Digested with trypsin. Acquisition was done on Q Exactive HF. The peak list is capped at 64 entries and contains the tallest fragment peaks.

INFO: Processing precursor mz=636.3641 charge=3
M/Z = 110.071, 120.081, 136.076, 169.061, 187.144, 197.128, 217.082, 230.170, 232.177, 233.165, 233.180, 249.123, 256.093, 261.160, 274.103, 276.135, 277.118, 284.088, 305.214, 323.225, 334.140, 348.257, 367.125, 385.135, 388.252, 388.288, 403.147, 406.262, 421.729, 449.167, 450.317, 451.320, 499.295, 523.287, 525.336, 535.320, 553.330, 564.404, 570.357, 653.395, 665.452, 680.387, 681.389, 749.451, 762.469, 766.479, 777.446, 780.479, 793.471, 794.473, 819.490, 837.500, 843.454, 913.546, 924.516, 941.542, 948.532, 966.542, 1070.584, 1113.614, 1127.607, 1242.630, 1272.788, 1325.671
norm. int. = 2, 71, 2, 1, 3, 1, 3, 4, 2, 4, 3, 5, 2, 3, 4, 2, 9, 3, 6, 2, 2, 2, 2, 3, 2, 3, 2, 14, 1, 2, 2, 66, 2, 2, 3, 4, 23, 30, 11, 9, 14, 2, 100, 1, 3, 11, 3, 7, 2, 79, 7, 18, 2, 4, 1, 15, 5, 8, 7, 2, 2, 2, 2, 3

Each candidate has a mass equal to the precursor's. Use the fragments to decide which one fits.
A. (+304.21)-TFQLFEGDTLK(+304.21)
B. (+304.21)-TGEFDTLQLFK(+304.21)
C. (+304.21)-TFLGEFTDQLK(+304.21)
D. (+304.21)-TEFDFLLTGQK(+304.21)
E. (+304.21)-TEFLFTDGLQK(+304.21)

A; (+304.21)-TFQLFEGDTLK(+304.21). For the b and y ions, the match counts are 15 for A, 2 for B, 4 for C, 2 for D and 2 for E.

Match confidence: 0.99
Peak assignments:
451.320  y1
564.404  y2
665.452  y3
780.479  y4
837.500  y5
966.542  y6
1113.614  y7
406.262  b1
553.330  b2
681.389  b3
794.473  b4
941.542  b5
1070.584  b6
1127.607  b7
1242.630  b8
762.469  y4-H2O
819.490  y5-H2O
948.532  y6-H2O
535.320  b2-H2O
777.446  b4-NH3
924.516  b5-NH3
1325.671  b9-H2O
525.336  a2
653.395  a3
766.479  a4
913.546  a5
217.082  int DT
233.165  int LF-CO
249.123  int FE-CO
256.093  int GDT-H2O
261.160  int LF
274.103  int GDT
276.135  int FQ
277.118  int FE
334.140  int FEG
403.147  int EGDT
449.167  int FEGD
120.081  imm(F)
305.214  whole tag